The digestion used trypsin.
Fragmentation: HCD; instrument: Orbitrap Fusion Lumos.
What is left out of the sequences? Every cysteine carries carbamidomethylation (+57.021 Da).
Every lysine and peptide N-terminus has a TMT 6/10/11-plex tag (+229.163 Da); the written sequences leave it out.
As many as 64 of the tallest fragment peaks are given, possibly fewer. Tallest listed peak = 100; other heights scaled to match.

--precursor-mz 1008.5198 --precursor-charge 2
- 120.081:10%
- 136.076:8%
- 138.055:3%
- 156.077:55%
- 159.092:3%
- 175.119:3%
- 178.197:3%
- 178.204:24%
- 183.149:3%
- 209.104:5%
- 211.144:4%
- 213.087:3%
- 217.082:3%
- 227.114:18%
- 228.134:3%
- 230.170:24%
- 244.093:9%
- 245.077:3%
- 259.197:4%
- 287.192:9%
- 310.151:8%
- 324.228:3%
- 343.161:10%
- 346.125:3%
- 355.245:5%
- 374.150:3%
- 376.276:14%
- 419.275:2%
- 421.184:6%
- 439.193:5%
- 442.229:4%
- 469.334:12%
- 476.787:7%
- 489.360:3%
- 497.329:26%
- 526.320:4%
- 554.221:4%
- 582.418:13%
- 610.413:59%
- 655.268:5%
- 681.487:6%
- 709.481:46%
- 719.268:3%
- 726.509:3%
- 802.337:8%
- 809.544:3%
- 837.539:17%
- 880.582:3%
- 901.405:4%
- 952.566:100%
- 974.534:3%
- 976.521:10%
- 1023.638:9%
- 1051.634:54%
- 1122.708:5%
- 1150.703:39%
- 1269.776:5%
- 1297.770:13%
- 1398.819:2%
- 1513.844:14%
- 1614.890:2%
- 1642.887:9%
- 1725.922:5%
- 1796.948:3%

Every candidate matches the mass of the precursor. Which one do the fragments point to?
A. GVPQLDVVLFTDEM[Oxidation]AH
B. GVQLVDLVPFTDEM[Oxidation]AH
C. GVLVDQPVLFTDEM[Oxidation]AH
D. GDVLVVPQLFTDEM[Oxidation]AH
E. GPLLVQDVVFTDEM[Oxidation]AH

Select E (GPLLVQDVVFTDEM[Oxidation]AH). Count the b and y ions that match: 10 for A, 10 for B, 10 for C, 10 for D and 16 for E.

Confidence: 99%
Peak assignments:
mz,ion
120.081,immonium F
156.077,y1
183.149,internal PL-CO
209.104,y2-H2O
211.144,internal PL
217.082,internal TD
227.114,y2
228.134,internal VQ
230.170,tag ion
244.093,internal QD
245.077,internal DE
259.197,a1
287.192,b1
310.151,y3-CH4SO
324.228,internal PLL
343.161,internal VQD
346.125,internal TDE
374.150,y3
439.193,y4-CH4SO
442.229,internal VQDV
469.334,a3
497.329,b3
554.221,y5-CH4SO
582.418,a4
610.413,b4
655.268,y6-CH4SO
681.487,a5
709.481,b5
719.268,y6
802.337,y7-CH4SO
809.544,a6
837.539,b6
901.405,y8-CH4SO
952.566,b7
976.521,precursor-CH4SO 2+
1023.638,a8
1051.634,b8
1122.708,a9
1150.703,b9
1269.776,a10
1297.770,b10
1398.819,b11
1513.844,b12
1614.890,a13
1642.887,b13
1725.922,b14-CH4SO